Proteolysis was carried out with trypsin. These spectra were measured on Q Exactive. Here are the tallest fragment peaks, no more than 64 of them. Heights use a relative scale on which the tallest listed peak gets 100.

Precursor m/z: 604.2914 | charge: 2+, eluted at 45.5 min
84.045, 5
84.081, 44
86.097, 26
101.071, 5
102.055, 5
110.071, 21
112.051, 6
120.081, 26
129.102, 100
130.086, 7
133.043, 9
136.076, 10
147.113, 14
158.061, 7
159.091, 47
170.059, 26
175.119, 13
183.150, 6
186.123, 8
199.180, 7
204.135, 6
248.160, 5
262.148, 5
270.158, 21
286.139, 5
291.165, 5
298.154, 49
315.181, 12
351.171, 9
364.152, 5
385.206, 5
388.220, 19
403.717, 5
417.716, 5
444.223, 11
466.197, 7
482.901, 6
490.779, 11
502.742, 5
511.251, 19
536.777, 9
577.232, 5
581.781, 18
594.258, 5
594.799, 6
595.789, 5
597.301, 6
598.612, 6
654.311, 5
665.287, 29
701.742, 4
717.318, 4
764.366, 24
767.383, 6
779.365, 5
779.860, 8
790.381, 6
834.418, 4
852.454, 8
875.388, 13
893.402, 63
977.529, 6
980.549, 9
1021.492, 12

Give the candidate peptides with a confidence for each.
  WKEVAQDCTK [firm]

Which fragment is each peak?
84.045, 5 imm(E-H2O)
84.081, 44 imm(K-NH3)
86.097, 26 n/a
101.071, 5 imm(Q)
102.055, 5 imm(E)
110.071, 21 n/a
112.051, 6 n/a
120.081, 26 n/a
129.102, 100 y1-H2O
130.086, 7 y1-NH3
133.043, 9 n/a
136.076, 10 n/a
147.113, 14 y1
158.061, 7 n/a
159.091, 47 imm(W)
170.059, 26 n/a
175.119, 13 n/a
183.150, 6 n/a
186.123, 8 n/a
199.180, 7 n/a
204.135, 6 n/a
248.160, 5 y2
262.148, 5 n/a
270.158, 21 n/a
286.139, 5 n/a
291.165, 5 n/a
298.154, 49 b2-NH3
315.181, 12 b2
351.171, 9 y3
364.152, 5 n/a
385.206, 5 n/a
388.220, 19 n/a
403.717, 5 n/a
417.716, 5 n/a
444.223, 11 b3
466.197, 7 y4
482.901, 6 n/a
490.779, 11 n/a
502.742, 5 y9-NH3²⁺
511.251, 19 y9²⁺
536.777, 9 n/a
577.232, 5 y5-NH3
581.781, 18 n/a
594.258, 5 y5
594.799, 6 n/a
595.789, 5 n/a
597.301, 6 b5-NH3
598.612, 6 n/a
654.311, 5 n/a
665.287, 29 y6
701.742, 4 n/a
717.318, 4 n/a
764.366, 24 y7
767.383, 6 n/a
779.365, 5 n/a
779.860, 8 n/a
790.381, 6 n/a
834.418, 4 n/a
852.454, 8 n/a
875.388, 13 y8-H2O
893.402, 63 y8
977.529, 6 n/a
980.549, 9 n/a
1021.492, 12 y9

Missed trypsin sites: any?
Uncut after K2; total 1.

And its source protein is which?
Mitochondrial import receptor subunit TOM70 (TOMM70, O94826, Homo sapiens), residues 169 to 178 (shared; other genes: 2).